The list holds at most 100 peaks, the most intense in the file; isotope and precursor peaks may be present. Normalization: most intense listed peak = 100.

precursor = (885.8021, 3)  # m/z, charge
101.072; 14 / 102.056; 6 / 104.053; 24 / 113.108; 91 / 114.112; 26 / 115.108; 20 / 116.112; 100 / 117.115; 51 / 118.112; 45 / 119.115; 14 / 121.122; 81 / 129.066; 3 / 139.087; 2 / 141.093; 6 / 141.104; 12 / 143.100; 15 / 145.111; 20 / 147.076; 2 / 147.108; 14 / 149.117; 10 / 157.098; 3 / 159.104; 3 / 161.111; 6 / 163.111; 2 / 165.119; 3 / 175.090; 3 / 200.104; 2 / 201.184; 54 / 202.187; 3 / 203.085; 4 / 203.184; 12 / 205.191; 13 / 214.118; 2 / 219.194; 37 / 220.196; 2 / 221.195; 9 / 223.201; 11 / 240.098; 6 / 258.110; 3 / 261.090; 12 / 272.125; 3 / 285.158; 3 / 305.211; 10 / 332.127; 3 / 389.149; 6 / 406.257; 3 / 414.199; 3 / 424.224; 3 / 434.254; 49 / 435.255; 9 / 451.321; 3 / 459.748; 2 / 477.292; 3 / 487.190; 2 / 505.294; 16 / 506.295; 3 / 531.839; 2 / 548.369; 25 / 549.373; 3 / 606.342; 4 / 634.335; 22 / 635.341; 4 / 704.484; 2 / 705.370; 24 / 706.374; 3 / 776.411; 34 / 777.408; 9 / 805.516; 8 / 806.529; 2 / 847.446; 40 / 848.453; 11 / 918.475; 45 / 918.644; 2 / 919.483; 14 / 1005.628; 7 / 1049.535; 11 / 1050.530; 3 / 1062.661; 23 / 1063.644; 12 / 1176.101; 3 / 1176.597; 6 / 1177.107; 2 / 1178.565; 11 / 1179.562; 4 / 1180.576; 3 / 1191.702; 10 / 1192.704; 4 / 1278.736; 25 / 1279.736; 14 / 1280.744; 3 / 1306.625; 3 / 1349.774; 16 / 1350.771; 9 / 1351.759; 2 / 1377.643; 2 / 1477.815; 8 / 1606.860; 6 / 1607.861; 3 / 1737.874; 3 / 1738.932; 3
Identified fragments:
  116.112 reporter
  113.108 reporter
  121.122 reporter
  117.115 reporter
  434.254 b1
  118.112 reporter
  918.475 b7
  847.446 b6
  776.411 b5
  114.112 reporter
  1278.736 y9
  548.369 y2
  705.370 b4
  104.053 Imm-M
  1062.661 y7
  634.335 b3
  115.108 reporter
  505.294 b2
  1349.774 y10
  1279.736 y9 M+1
  119.115 reporter
  919.483 b7 M+1
  101.072 Imm-Q
  261.090 int(ME)
  1049.535 b8
  1178.565 b9
  848.453 b6 M+1
  1191.702 y8
  305.211 whole tag
  1350.771 y10 M+1
  777.408 b5 M+1
  435.255 b1 M+1
  1477.815 y11
  805.516 y4
  1005.628 y6
  1606.860 y12
  389.149 int(MEQ)
  240.098 int(EQ-H2O)
  102.056 Imm-E
  1179.562 b9 M+1
  606.342 a3
  635.341 b3 M+1
  203.085 int(AM)
  1192.704 y8 M+1
  332.127 int(AME)
  258.110 int(EQ)
  406.257 a1
  706.374 b4 M+1
  285.158 int(AAAA)
  1280.744 y9 M+2
  549.373 y2 M+1
  1607.861 y12 M+1
  1180.576 b9 M+2
  506.295 b2 M+1
  1050.530 b8 M+1
  477.292 a2
  175.090 int(AM-CO)
  451.321 y1
  1306.625 b10
  272.125 int(AEA)
  200.104 int(QA)
  214.118 int(AAA)
  704.484 y3
  1377.643 b11
  531.839 y7²⁺
Interpretation: [iTRAQ8plex]-EAEAAAAMEQASEGSLTRPK[iTRAQ8plex]
Match probability: 0.99
Alternative assignments: nothing close
Modifications: an iTRAQ 8-plex tag on the N-terminus and an iTRAQ 8-plex tag on K20 | Elemental formula: C97[13C]14H187N31[15N]2O39S | Monoisotopic mass: 2654.3795 Da | Share of listed intensity explained: 78% | Backbone bonds with an ion: 18 of 19 | Taxon: Acanthochromis polyacanthus | Observed mass: 2654.384 Da | Residues whose order the peaks leave open: S15-L16

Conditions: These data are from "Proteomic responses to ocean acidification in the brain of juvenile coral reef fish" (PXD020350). Derived from Acanthochromis polyacanthus. Enzyme used for proteolysis: trypsin. Acquisition was done on Q Exactive HF.